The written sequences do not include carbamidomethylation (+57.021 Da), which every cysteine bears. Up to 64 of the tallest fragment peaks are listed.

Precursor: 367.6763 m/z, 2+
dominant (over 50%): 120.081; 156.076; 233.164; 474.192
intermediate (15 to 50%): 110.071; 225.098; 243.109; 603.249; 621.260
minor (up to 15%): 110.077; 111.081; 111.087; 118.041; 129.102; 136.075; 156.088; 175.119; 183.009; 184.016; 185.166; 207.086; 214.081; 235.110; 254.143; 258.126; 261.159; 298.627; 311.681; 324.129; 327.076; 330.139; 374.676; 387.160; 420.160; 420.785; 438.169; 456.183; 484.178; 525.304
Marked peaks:
110.071 immonium H
120.081 immonium F
156.076 y1
225.098 y2-H2O
233.164 a2
243.109 y2
261.159 b2
330.139 y3
387.160 y4
456.183 y5-H2O
474.192 y5
603.249 y6-H2O
621.260 y6
Assignment: IFSGSSH, probability 50%; alternatively LFSGSSH, probability 50%
The I/L forms fit the peaks equally well.
Observed mass: 733.338 Da

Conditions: Sample source (organism): Homo sapiens. Which fragmentation method? HCD.